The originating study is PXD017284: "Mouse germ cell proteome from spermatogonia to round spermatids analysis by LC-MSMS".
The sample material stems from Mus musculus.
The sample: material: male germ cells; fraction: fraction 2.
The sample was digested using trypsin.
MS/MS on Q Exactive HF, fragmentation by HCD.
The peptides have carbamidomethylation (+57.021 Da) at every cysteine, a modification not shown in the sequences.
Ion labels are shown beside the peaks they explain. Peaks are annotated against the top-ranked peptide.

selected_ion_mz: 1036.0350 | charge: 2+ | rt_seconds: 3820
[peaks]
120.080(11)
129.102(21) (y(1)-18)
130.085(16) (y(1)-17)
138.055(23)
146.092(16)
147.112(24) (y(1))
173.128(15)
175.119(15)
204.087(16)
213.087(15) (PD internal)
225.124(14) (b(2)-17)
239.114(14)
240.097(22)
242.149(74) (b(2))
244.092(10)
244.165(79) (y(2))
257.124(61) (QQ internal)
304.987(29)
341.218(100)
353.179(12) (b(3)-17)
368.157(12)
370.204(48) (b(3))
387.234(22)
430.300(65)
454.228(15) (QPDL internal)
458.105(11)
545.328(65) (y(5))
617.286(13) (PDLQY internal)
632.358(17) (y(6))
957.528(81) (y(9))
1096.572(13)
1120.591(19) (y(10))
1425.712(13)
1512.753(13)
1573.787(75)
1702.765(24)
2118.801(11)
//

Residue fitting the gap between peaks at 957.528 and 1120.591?
gap=163.063; residue=tyrosine (Y); residue mass=163.063

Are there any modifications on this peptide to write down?
No, there is none to report.

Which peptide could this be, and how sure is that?
- IQQQPDLQYPLDSSTLPK - 99%

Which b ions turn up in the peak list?
b2 and b3.

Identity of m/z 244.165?
m/z 244.165 is labelled y(2), which refers to the last 2 residues (PK), charge 1+.

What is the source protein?
Tudor domain-containing protein 5 (Tdrd5, Q5VCS6), residues 880 to 897.